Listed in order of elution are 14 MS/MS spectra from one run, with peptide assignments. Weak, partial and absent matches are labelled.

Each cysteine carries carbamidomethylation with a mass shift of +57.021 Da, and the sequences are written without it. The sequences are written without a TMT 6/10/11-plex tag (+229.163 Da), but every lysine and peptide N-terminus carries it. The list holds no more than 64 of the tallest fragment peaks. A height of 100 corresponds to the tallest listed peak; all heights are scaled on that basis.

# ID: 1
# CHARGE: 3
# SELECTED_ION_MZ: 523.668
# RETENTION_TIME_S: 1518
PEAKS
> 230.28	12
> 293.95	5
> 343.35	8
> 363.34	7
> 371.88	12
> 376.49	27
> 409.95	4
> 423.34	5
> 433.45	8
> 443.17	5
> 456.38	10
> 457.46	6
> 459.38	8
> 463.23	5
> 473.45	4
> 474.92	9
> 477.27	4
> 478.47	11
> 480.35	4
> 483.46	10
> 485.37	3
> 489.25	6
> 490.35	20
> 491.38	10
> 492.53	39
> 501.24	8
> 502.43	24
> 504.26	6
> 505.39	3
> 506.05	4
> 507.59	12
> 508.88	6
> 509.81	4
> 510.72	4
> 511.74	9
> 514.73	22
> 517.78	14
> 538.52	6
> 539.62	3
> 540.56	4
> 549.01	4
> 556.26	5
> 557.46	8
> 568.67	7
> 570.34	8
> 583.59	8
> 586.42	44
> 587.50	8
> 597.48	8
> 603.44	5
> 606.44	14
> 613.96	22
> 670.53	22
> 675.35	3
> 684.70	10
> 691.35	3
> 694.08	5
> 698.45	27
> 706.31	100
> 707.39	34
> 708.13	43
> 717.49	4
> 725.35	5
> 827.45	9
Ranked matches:
  LLNQERPIK (prob. 99%)
Organism: Mus musculus
Termini: one end was not made by the enzyme
Residues the ladder does not order: P7-I8
Fragment matches: 343.35 b1 | 371.88 y4 2+ | 456.38 b2 | 483.46 b6-H2O 2+ | 492.53 b6 2+ | 517.78 prec-H2O 3+ | 557.46 y7 2+ | 570.34 b3 | 586.42 y3 | 587.50 y3 isotope | 597.48 b8 2+ | 613.96 y8 2+ | 698.45 b4 | 827.45 b5

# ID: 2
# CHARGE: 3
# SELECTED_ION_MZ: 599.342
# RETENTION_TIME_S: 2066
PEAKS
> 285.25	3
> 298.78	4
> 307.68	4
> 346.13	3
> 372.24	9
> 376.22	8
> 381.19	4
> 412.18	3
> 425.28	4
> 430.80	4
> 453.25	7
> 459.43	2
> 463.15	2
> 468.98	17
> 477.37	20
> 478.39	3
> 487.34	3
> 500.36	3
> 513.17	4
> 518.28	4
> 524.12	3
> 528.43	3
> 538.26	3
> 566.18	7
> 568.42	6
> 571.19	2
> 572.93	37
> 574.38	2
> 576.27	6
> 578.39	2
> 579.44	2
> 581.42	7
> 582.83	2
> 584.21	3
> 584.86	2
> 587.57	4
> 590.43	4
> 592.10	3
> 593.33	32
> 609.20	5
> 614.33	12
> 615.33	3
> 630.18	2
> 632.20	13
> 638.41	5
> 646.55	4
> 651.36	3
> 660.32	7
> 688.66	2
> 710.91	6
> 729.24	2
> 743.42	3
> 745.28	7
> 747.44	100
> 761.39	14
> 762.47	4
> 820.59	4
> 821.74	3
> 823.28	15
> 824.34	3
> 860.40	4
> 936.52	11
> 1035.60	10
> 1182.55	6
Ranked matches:
  TGYSANIVFHTK (prob. 99%)
Organism: Mus musculus
Residues the ladder does not order: T1-S4, A5-N6
Fragment matches: 376.22 y1 | 412.18 b6 2+ | 468.98 b7 2+ | 477.37 y2 | 478.39 y2 isotope | 487.34 y6 2+ | 518.28 b8 2+ | 593.33 prec-H2O 3+ | 614.33 y3 | 615.33 y3 isotope | 638.41 b4 | 660.32 b10 2+ | 710.91 b11 2+ | 743.42 y4-H2O | 761.39 y4 | 762.47 y4 isotope | 823.28 b6 | 824.34 b6 isotope | 860.40 y5 | 936.52 b7 | 1035.60 b8 | 1182.55 b9

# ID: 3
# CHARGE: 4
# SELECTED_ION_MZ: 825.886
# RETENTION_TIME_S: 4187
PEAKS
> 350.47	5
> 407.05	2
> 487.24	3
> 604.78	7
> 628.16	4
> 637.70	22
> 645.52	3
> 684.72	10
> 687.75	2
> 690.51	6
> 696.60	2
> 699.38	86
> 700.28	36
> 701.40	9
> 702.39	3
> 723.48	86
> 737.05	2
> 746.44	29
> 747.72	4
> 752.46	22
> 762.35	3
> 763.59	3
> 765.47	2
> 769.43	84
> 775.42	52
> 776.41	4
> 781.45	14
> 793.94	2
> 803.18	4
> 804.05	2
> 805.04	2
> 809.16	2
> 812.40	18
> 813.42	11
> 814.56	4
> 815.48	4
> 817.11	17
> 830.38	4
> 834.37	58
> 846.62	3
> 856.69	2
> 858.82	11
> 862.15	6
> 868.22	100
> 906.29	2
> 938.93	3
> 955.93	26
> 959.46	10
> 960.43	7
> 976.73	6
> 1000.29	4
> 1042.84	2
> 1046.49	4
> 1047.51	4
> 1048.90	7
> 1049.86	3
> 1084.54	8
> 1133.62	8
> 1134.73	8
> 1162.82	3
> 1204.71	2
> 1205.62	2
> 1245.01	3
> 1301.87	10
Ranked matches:
  GAMM(+15.99)GCSN(+0.98)PHPHCQVWASSFLPDIAQR (prob. 80%)
Fragment matches: 487.24 y4 | 637.70 b15 3+ | 684.72 b11-H2O 2+ | 699.38 y6 | 700.28 y6 isotope | 723.48 b17 3+ | 752.46 b18 3+ | 762.35 b12 2+ | 781.45 b19 3+ | 812.40 y7 | 813.42 y7 isotope | 817.11 y21 3+ | 868.22 b21 3+ | 906.29 b14 2+ | 955.93 b15 2+ | 959.46 y8 | 960.43 y8 isotope | 1046.49 y9 | 1048.90 b16 2+ | 1084.54 b17 2+ | 1133.62 y10 | 1204.71 y11 | 1245.01 b20 2+ | 1301.87 b21 2+

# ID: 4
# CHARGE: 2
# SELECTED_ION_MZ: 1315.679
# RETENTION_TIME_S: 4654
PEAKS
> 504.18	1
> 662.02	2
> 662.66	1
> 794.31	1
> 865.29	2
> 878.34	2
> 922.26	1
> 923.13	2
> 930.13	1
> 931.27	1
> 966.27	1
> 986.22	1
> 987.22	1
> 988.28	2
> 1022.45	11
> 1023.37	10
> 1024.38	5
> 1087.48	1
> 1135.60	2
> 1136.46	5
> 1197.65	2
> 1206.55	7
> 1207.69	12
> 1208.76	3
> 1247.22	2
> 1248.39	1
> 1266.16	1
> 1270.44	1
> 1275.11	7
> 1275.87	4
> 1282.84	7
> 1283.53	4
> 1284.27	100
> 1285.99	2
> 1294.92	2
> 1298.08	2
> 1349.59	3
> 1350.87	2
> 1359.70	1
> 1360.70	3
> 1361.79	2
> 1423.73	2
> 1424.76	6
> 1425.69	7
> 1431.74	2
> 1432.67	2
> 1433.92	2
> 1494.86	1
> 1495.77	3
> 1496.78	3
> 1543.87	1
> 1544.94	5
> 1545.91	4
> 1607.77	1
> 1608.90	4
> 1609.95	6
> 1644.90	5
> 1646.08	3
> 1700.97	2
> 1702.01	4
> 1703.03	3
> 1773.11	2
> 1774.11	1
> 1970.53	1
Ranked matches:
  SFCSM(+15.99)AGPNLIAIGSSESAQK via the M+1 peak (prob. 75%)
Fragment matches: 1022.45 y8 | 1135.60 y9 | 1206.55 y10 | 1423.73 b11 | 1432.67 y12 | 1700.97 y15

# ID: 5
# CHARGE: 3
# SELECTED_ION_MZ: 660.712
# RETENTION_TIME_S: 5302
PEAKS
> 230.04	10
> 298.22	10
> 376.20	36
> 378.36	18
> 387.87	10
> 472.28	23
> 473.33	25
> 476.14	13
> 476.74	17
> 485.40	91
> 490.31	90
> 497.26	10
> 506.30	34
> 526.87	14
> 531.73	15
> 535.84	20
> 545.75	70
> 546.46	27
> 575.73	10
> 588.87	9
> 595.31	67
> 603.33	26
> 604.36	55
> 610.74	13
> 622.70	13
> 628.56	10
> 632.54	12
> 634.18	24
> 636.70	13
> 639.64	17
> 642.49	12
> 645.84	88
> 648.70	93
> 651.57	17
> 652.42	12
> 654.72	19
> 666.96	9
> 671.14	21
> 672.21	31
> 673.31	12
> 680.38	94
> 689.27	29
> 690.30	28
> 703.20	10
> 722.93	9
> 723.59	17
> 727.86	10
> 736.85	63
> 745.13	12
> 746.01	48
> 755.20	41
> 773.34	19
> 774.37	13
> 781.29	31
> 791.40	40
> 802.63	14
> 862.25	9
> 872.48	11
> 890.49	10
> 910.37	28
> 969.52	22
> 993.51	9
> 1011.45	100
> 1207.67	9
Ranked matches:
  YIQFETPVT(-18.01)SINK (prob. 40%)
  YIQFET(-18.01)PVTSINK (prob. 20%)
Fragment matches under the best match: 376.20 y1 | 472.28 y2-H2O | 485.40 y7 2+ | 490.31 y2 | 497.26 b6-H2O 2+ | 506.30 b2 or b6 2+ | 535.84 y8 2+ | 545.75 b7-H2O 2+ | 595.31 b8-H2O 2+ | 603.33 y3 | 604.36 b8 2+ | 634.18 b3 | 645.84 b9 2+ | 654.72 prec-H2O 3+ | 680.38 b10-H2O 2+ | 689.27 b10 2+ | 736.85 b11-H2O 2+ | 746.01 b11 2+ | 773.34 y5 | 781.29 b4 | 872.48 y6 | 910.37 b5 | 969.52 y7 | 1011.45 b6 | 1207.67 b8

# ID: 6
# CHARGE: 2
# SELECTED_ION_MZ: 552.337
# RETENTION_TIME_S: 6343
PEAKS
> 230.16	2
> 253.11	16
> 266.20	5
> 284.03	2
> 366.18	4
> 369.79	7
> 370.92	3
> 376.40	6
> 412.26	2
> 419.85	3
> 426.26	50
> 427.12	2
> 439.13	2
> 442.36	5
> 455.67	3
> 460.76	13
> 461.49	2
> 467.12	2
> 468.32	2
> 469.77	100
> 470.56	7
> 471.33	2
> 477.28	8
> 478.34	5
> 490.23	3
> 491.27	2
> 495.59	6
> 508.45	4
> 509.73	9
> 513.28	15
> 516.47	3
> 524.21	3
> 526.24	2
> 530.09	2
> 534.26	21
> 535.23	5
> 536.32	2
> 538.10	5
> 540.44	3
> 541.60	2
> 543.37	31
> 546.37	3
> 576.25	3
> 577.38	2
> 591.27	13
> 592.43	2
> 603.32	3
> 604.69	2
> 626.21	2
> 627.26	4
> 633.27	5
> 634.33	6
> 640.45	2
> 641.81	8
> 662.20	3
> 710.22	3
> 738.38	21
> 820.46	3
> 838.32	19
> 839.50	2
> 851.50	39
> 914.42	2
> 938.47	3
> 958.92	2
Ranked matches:
  VLAPQISF (prob. 98%)
Organism: Mus musculus
Termini: one end was not made by the enzyme
Residues the ladder does not order: V1-L2, P4-Q5
Fragment matches: 253.11 y2 | 366.18 y3 | 442.36 b2 | 477.28 y4-NH3 | 513.28 b3 | 543.37 prec-H2O 2+ | 591.27 y5 | 738.38 b5 | 851.50 b6 | 938.47 b7

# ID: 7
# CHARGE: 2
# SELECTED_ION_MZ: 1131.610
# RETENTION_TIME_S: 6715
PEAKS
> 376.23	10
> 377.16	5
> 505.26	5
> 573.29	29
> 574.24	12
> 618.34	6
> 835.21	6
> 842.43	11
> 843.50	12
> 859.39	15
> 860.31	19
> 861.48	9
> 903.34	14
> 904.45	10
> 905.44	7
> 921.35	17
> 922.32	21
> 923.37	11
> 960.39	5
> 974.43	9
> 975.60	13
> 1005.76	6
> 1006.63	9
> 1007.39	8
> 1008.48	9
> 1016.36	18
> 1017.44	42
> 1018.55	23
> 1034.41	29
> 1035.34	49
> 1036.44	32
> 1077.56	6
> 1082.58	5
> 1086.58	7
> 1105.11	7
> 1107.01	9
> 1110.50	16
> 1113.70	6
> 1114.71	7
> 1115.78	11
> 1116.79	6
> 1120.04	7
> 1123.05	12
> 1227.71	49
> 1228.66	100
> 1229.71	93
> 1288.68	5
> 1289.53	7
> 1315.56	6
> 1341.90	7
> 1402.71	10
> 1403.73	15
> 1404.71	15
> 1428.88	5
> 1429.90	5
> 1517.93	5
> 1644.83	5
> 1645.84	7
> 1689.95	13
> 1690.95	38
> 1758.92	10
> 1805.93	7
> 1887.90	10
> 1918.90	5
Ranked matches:
  DIDTCSIPGVDQ(+0.98)LIEK (prob. 50%)
  DIDTCSIPGVDQLIEK via the M+1 peak (prob. 35%)
Organism: Mus musculus
Fragment matches under the best match: 376.23 y1 | 505.26 y2 | 573.29 b3 | 574.24 b3 isotope | 618.34 y3 | 842.43 y5-H2O | 843.50 y5-NH3 | 860.31 y5 | 861.48 y5 isotope | 903.34 b6-H2O | 904.45 b6-H2O isotope | 921.35 b6 | 975.60 y6 | 1006.63 a7 | 1016.36 b7-H2O | 1034.41 b7 | 1114.71 y8-NH3 | 1228.66 y9 | 1229.71 y9 isotope | 1341.90 y10 | 1402.71 b11 | 1428.88 y11 | 1429.90 y11 isotope | 1644.83 b13 | 1689.95 y13

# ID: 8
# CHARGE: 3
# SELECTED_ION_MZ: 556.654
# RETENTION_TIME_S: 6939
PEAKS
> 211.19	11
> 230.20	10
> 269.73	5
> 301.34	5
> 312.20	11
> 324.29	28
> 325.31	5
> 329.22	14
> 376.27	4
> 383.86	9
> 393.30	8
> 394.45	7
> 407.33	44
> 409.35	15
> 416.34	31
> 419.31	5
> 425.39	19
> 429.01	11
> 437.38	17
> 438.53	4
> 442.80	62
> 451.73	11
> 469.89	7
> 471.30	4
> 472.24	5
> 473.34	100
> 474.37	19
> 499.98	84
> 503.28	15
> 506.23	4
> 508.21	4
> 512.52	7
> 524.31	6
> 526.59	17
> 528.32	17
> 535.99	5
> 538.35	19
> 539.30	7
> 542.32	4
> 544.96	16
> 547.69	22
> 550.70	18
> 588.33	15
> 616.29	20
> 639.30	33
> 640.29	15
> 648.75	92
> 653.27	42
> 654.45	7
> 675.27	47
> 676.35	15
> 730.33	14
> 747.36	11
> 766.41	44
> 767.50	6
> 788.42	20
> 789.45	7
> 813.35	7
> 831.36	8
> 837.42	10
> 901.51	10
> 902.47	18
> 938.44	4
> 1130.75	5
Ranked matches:
  CILNTALDLLHR (prob. 99%)
Organism: Mus musculus
Termini: one end was not made by the enzyme
Residues the ladder does not order: C1-I2
Fragment matches: 269.73 y4 2+ | 312.20 y2 | 383.86 y6 2+ | 416.34 b5 2+ | 419.31 y7 2+ | 442.80 b6-H2O 2+ | 451.73 b6 2+ | 469.89 y8 2+ | 503.28 b2 | 508.21 b7 2+ | 526.59 y9 2+ | 538.35 y4 | 539.30 y4 isotope | 550.70 prec-H2O 3+ | 588.33 a3 | 616.29 b3 | 653.27 y5 | 654.45 y5 isotope | 730.33 b4 | 747.36 b11 2+ | 766.41 y6 | 767.50 y6 isotope | 813.35 b5-H2O | 831.36 b5 | 837.42 y7 | 902.47 b6 | 938.44 y8

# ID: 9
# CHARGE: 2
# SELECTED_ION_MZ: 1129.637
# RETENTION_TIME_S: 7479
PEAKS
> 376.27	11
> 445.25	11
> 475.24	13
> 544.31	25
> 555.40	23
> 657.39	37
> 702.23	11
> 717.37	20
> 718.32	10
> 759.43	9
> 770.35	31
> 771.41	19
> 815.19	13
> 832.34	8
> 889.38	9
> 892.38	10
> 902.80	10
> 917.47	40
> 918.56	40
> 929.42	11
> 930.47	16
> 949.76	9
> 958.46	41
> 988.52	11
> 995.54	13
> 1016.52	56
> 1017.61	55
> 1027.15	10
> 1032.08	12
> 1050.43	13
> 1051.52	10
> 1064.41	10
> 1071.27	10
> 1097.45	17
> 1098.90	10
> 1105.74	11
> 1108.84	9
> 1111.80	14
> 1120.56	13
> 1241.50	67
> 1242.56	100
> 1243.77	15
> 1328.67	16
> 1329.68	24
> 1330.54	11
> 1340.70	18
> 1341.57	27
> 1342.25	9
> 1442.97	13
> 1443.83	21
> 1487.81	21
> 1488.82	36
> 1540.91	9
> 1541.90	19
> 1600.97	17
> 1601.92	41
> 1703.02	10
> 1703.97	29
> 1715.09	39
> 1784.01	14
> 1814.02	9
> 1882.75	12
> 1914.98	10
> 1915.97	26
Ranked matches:
  LPDFINPVHYDLEVK via the M+1 peak (prob. 50%)
  LPDFIN(+0.98)PVHYDLEVK (prob. 45%)
Organism: Mus musculus
Fragment matches under the best match: 376.27 y1 | 475.24 y2 | 555.40 b3 | 702.23 b4 | 717.37 y4 | 718.32 y4 isotope | 832.34 y5 | 929.42 b6 | 958.46 y14 2+ | 995.54 y6 | 1328.67 y9 | 1442.97 y10 | 1540.91 b11 | 1703.02 y12 | 1914.98 y14

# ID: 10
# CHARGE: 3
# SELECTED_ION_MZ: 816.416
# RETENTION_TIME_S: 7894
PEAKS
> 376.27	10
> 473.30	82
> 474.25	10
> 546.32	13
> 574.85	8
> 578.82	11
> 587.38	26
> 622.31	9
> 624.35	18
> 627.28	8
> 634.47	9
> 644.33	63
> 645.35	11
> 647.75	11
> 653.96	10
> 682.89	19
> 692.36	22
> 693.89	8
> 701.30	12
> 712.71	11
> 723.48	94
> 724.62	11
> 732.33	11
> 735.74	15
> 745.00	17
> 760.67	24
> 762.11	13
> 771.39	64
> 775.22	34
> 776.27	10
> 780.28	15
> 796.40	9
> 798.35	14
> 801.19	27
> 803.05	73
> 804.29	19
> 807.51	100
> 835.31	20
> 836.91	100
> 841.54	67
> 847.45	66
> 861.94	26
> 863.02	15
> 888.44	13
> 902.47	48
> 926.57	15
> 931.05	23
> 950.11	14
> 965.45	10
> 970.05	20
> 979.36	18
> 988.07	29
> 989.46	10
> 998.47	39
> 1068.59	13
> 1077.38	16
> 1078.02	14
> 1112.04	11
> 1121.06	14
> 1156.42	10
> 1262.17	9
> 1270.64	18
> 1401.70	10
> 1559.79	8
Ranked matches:
  YFD(-18.01)SFGDLSSASAIMGNPK (prob. 40%)
  YFDS(-18.01)FGDLSSASAIMGNPK (prob. 40%)
Fragment matches under the best match: 376.27 y1 | 473.30 y2 | 474.25 y2 isotope | 587.38 y3 | 622.31 b9 2+ | 627.28 y4-NH3 | 644.33 y4 | 645.35 y4 isotope | 692.36 b11-H2O 2+ | 701.30 b11 2+ | 745.00 b12 2+ | 760.67 y13 2+ | 771.39 b13-H2O 2+ | 775.22 y5 | 776.27 y5 isotope | 836.91 b14 2+ | 888.44 y6 | 902.47 b15 2+ | 931.05 b16 2+ | 988.07 b17 2+ | 1156.42 b8 | 1401.70 b11

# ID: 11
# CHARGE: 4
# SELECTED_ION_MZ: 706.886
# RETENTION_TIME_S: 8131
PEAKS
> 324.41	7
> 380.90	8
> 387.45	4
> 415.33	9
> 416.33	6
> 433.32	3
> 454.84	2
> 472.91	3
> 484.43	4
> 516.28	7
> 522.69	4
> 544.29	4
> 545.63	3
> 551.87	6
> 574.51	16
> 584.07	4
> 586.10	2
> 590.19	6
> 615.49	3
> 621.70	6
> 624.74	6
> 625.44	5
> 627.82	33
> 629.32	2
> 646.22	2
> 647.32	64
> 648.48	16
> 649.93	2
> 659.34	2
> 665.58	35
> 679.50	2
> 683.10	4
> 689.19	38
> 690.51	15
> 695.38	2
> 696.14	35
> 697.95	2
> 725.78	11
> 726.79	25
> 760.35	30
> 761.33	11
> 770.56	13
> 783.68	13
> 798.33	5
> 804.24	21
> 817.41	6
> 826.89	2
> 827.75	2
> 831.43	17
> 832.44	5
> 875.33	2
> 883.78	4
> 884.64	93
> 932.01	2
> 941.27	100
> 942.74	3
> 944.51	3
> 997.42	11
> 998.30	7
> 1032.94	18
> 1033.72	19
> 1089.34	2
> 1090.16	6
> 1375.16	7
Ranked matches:
  KADCTITMADSDLLALMT(-18.01)GK (prob. 85%)
Organism: Mus musculus
Residues the ladder does not order: K1-I6, T7-M8, G19-K20
Fragment matches: 415.33 y2-H2O | 433.32 y2 | 472.91 y7 2+ | 516.28 y3 | 574.51 b6 2+ | 629.32 y4-H2O | 647.32 y4 | 648.48 y4 isotope | 690.51 b8 2+ | 725.78 b9 2+ | 760.35 y5 | 761.33 y5 isotope | 783.68 b10 2+ | 826.89 b11 2+ | 831.43 y6 | 832.44 y6 isotope | 884.64 b12 2+ | 941.27 b13 2+ | 944.51 y7 | 997.42 b14 2+ | 1032.94 b15 2+

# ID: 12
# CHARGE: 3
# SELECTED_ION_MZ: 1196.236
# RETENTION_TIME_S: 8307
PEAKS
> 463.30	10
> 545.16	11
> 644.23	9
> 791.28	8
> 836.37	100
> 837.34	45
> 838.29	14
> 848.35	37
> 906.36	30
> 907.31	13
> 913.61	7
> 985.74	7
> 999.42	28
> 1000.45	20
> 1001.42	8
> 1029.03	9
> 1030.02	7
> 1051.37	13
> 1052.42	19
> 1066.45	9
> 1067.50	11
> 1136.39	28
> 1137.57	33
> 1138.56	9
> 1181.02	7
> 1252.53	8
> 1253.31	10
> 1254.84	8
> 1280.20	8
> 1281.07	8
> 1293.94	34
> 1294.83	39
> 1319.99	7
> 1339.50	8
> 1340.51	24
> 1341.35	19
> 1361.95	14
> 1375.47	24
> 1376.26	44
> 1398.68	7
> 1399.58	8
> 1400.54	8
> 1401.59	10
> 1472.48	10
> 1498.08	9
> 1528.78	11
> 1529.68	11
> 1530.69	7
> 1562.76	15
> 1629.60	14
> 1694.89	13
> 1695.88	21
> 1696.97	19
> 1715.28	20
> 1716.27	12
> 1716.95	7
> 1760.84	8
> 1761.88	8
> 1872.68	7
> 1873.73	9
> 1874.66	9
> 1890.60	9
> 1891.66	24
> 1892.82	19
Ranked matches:
  VSEVFDCWFESGSMPYAQVHYPFESK via the M+2 peak (prob. 90%)
  VSEVFDCWFESGSMPYAQ(+0.98)VHYPFESK via the M+1 peak (prob. 10%)
Organism: Mus musculus
Residues the ladder does not order: V1-E3, S11-S13, P15-V19, P22-E24, S25-K26
Fragment matches under the best match: 463.30 y2 | 545.16 b3 | 644.23 b4 | 791.28 b5 | 836.37 y5 | 837.34 y5 isotope | 848.35 y12 2+ | 906.36 b6 | 907.31 b6 isotope | 913.61 y13 2+ | 999.42 y6 | 1000.45 y6 isotope | 1029.03 y16 2+ | 1066.45 b7 | 1136.39 y7 | 1252.53 b8 | 1293.94 b20 2+ | 1340.51 y20 2+ | 1375.47 b21 2+ | 1399.58 b9 | 1400.54 b9 isotope | 1694.89 y12 | 1872.68 b14-H2O | 1873.73 b14-H2O isotope | 1890.60 b14

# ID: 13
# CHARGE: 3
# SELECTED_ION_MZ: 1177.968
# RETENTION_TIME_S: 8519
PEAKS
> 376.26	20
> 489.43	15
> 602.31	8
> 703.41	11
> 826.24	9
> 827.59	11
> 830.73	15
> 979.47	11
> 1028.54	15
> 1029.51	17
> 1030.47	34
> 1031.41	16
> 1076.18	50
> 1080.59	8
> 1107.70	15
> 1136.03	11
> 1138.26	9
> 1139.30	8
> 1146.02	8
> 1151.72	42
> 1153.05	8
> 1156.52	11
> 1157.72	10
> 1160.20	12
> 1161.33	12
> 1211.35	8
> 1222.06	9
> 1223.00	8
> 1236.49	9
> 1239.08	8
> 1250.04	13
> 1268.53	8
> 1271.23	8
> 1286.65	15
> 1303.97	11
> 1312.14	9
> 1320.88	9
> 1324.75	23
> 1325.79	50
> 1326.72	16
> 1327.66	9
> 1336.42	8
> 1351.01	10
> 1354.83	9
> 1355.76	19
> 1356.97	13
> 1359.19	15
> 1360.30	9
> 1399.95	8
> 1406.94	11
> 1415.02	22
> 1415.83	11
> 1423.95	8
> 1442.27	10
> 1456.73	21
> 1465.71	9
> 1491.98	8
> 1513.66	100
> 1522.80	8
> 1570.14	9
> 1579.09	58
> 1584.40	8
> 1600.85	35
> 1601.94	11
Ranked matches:
  SSIAELNNN(+0.98)IQSVSDTSSVTFQYLTLLK (prob. 30%)
  SSIAELNN(+0.98)NIQSVSDTSSVTFQYLTLLK (prob. 30%)
  SSIAELN(+0.98)NNIQSVSDTSSVTFQYLTLLK (prob. 25%)
Organism: Mus musculus
Fragment matches under the best match: 376.26 y1 | 489.43 y2 | 602.31 y3 | 703.41 y4 | 1030.47 b18-H2O 2+ | 1107.70 y7 | 1156.52 b9-NH3 | 1157.72 b9-NH3 isotope | 1286.65 b10 | 1355.76 y9 | 1399.95 y23-NH3 2+ | 1456.73 b25-H2O 2+ | 1465.71 b25 2+ | 1513.66 b26-H2O 2+ | 1579.09 b27 2+ | 1600.85 b13 | 1601.94 b13 isotope

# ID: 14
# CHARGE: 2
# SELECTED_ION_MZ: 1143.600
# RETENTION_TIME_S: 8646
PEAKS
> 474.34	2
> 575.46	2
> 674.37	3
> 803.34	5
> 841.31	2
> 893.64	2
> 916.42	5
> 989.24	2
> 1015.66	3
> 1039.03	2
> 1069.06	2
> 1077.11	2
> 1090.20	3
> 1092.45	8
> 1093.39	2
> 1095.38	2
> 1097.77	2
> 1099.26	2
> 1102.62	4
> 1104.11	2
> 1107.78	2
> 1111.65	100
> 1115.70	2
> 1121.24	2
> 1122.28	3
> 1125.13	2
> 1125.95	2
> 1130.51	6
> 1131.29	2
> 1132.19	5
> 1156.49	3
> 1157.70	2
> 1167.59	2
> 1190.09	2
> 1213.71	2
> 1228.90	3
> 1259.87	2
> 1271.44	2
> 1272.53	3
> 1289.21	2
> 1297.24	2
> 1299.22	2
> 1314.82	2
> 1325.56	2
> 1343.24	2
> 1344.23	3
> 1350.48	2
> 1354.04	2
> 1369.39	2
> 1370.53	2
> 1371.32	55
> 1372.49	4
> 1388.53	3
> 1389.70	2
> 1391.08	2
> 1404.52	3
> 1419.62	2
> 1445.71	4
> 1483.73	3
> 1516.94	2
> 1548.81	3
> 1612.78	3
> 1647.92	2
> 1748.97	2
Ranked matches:
  PFTVEIVDSVEAYATM(+15.99)LR (prob. 90%)
Organism: Mus musculus
Residues the ladder does not order: P1-T3, S9-E11, A12-R18
Fragment matches: 575.46 b3 | 674.37 b4 | 803.34 b5 | 841.31 y7 | 916.42 b6 | 1015.66 b7 | 1102.62 a8 | 1130.51 b8 | 1156.49 y10 | 1271.44 y11 | 1445.71 b11 | 1483.73 y13 | 1612.78 y14

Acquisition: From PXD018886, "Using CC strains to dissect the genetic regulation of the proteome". Sample: Mus musculus. Liver proteomes from male and female mice of 58 Collaborative Cross inbred strains were profiled to study genetic and sex regulation of protein abundance and map protein QTLs. Samples were multiplexed in twelve TMT11plex sets with a pooled reference channel, each fractionated before LC-MS/MS. Recorded for this sample: material: liver; strain: Collaborative Cross inbred strains (mixed); mixed: 10 Collaborative Cross mice of both sexes plus pooled reference channel. The digesting enzyme was trypsin. Fragmentation: CID; instrument: Orbitrap Fusion Lumos. Fragment tolerance: 0.5 m/z.